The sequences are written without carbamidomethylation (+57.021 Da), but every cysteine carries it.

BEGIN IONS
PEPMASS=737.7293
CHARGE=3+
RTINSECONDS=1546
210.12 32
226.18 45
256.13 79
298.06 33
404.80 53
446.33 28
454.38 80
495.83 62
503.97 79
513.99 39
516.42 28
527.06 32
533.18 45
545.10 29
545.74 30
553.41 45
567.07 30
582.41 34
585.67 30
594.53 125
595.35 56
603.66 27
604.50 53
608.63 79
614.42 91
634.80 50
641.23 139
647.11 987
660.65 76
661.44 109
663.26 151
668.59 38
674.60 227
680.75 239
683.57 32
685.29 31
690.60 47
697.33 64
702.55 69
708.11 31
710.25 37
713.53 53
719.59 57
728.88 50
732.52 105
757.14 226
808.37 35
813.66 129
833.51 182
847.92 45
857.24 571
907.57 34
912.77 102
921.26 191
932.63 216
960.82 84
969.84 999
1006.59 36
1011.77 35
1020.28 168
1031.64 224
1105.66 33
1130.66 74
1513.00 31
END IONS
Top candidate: ATTPQSLSGTHVVVTAGATKER (confidence 99%)
PTMs: none
Precursor mass error: +0.3 ppm
Matched intensity: 66%
Cleavages seen: 14 of 21
Stretches of unproven order: A1-T2, G9-H11, A18-R22
Fragment annotation: [(604.50, "y5"), (661.44, "y6 +G"), (732.52, "y7 +A"), (833.51, "y8 +T"), (932.63, "y9 +V"), (1031.64, "y10 +V"), (1130.66, "y11 +V"), (713.53, "y14++ +GTH"), (1513.00, "y15 +S"), (757.14, "y15++"), (813.66, "y16++ +L"), (857.24, "y17++ +S"), (921.26, "y18++ +Q"), (614.42, "y18+++"), (969.84, "y19++ +P"), (647.11, "y19+++"), (1020.28, "y20++ +T"), (960.82, "y19-H2O++"), (256.13, "b3-H2O"), (680.75, "y20+++ or b14-H2O++")]

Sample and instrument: Sample conditions: run type: fraction series; organism: Candidatus Nanohaloarchaeum antarcticus with Halorubrum lacusprofundi (enrichment co-culture); material: cells (whole cell protein extract); extract: SDS-PAGE gel slice, in-gel trypsin digest; fraction: gel slice above 315 kDa. Digestion enzyme: trypsin. What were the spectra measured on? Orbitrap Fusion Lumos. Low-resolution MS/MS; allow 0.5 m/z on fragment masses.